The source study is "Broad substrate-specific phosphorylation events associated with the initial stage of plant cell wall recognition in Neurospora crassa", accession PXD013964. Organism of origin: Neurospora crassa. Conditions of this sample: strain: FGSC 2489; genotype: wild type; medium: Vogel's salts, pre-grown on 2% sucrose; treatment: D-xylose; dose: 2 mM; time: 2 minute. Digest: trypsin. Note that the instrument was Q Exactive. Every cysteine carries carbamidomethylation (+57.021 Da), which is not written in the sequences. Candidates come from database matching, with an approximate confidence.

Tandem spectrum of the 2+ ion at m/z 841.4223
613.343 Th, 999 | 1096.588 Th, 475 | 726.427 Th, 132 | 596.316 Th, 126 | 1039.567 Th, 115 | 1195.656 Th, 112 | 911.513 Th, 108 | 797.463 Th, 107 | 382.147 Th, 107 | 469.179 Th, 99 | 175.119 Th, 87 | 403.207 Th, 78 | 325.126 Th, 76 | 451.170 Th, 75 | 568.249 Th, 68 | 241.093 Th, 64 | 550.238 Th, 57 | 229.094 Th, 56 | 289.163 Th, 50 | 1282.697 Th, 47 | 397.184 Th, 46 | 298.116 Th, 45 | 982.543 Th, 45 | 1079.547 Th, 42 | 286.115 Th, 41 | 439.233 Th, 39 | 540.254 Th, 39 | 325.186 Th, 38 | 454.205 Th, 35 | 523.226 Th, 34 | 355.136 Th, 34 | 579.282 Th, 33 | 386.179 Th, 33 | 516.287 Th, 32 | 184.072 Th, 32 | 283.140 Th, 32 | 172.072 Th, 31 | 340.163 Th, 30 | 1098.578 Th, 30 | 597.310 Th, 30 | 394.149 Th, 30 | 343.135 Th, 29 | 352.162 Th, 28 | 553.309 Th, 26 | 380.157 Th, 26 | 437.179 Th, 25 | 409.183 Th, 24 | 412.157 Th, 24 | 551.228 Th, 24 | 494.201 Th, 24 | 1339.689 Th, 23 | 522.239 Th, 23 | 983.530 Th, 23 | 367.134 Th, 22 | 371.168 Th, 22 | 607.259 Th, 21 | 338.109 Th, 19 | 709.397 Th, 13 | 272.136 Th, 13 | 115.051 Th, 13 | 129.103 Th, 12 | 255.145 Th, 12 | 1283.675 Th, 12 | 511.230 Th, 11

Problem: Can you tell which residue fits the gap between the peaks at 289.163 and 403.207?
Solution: Taking the difference yields 114.044, in agreement with asparagine (N), residue mass 114.043.

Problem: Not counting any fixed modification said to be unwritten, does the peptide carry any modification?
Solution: No reportable modification.

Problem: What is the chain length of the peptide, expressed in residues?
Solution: The peptide is 20 residues long.

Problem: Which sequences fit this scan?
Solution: GGGGGGGSVGGANALPLNNR
Confidence in the match: 99%

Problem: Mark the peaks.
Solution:
* 175.119 = y(1)+
* 289.163 = y(2)+
* 403.207 = y(3)+
* 516.287 = y(4)+
* 613.343 = y(5)+
* 726.427 = y(6)+
* 797.463 = y(7)+
* 911.513 = y(8)+
* 982.543 = y(9)+
* 1039.567 = y(10)+
* 1096.588 = y(11)+
* 1195.656 = y(12)+
* 1282.697 = y(13)+
* 115.051 = b(2)+
* 172.072 = b(3)+
* 229.094 = b(4)+
* 286.115 = b(5)+
* 343.135 = b(6)+
* 272.136 = y(2)-NH3+
* 386.179 = y(3)-NH3+
* 596.316 = y(5)-NH3+
* 709.397 = y(6)-NH3+
* 325.126 = b(6)-H2O+
* 382.147 = b(7)-H2O+
* 469.179 = b(8)-H2O+
* 568.249 = b(9)-H2O+
* 325.186 = int(PLN)
* 439.233 = int(PLNN)

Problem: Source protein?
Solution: ATP-dependent RNA helicase dbp2 (drh-1, Q7SBC6), residues 541 to 560.